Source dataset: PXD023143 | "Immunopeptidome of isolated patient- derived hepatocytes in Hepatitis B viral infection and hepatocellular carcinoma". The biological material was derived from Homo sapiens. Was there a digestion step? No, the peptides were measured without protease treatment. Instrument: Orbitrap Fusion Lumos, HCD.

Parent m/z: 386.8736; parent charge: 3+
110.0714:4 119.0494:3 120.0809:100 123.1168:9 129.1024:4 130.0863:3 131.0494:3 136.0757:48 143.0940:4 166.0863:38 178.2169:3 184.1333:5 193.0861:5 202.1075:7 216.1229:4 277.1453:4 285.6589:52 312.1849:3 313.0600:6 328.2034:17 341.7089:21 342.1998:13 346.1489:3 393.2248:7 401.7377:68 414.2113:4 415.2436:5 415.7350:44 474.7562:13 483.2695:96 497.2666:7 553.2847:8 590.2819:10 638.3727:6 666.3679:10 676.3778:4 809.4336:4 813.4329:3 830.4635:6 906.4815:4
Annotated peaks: y1 (166.0863); b4 (414.2113); b5^2 (285.6589); b6^2 (342.1998); b7 (830.4635); b7^2 (415.7350); b8^2 (497.2666); b5-NH3 (553.2847); b5-NH3^2 (277.1453); b6-NH3 (666.3679); b7-NH3 (813.4329); F immonium (120.0809); Y immonium (136.0757)
Proposed peptide: REAGRIFYF
Confidence: 0.99
Runners-up: none found
Elemental formula: C55H79N15O13
Monoisotopic mass: 1157.5982 Da
Explained intensity: 51%
Bond coverage: 5 of 8
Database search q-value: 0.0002
Source protein: GDH/6PGL endoplasmic bifunctional protein (H6PD, O95479)
Position in protein: 134-142
Protein's organism: Homo sapiens
Neutral mass: 1157.599 Da
Stretches of unproven order: R1-G4